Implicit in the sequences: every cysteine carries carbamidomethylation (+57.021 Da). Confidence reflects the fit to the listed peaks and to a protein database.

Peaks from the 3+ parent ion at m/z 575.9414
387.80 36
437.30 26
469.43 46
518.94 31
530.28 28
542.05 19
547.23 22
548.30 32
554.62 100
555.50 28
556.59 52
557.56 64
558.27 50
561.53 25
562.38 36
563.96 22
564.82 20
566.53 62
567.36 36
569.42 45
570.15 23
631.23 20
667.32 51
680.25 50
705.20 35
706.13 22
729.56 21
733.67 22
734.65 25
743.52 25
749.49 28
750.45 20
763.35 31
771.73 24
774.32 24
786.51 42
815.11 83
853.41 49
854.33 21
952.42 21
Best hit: PGYFDGHVWPM[+15.9949]YLK
Conf.: 99%
PTMs: oxidation on M11
Chemical formula: C84H112N18O20S
Precursor mass error: +0.2 ppm
Explained intensity: 32%
Bond coverage: 8 of 13
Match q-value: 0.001
Observed mass: 1724.802 Da
Termini: one end was not made by the enzyme
Stretches of unproven order: D5-H7, P10-Y12, L13-K14
Peak assignments:
667.32	y5
853.41	y6
952.42	y7
631.23	y10(2+)
705.20	y11(2+)
786.51	y12(2+)
815.11	y13(2+)
774.32	b7
387.80	b7(2+)
530.28	b9(2+)
733.67	b12(2+)
437.30	b8(2+) or a4
854.33	y6+i

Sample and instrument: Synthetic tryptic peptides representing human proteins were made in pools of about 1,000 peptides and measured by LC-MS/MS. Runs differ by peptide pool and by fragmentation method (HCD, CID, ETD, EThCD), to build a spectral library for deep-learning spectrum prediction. Mass spectrometer Orbitrap Fusion ETD, fragmentation CID. Fragment masses are of low resolution, good to about 0.5 m/z. The sample consists of synthetic peptides.